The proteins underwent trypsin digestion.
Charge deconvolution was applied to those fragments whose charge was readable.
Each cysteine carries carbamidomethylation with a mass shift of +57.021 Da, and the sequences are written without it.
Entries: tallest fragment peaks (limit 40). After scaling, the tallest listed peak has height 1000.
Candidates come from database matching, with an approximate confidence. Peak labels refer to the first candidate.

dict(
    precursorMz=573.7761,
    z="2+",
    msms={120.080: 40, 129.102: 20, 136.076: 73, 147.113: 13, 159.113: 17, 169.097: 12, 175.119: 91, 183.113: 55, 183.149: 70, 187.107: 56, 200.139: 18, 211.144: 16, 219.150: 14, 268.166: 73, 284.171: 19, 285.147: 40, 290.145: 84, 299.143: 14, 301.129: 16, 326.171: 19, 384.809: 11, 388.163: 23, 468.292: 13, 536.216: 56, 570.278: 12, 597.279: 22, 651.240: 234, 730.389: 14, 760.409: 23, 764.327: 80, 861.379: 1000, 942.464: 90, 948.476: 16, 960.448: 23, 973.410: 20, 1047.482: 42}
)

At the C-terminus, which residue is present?
R (arginine).

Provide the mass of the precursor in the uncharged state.
In daltons, 1145.538, from (m/z − 1.00728) × 2.

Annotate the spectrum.
175.12 -> y1 +R, 290.15 -> y2 +D, 536.22 -> y4 +MN(deam), 651.24 -> y5 +D, 764.33 -> y6 +I, 861.38 -> y7 +P, 960.45 -> y8 +V, 1047.48 -> y9 +S, 187.11 -> b2 +VS, 169.10 -> b2-H2O, 268.17 -> b3-H2O, 159.11 -> a2, 183.15 -> internal-PI-CO, 211.14 -> internal-PI, 326.17 -> internal-PID

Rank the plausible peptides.
VSVPIDMN(deam)DR [secure]

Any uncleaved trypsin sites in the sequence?
Zero missed sites.

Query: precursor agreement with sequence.
Calc. m/z 573.7766, error -0.9 ppm.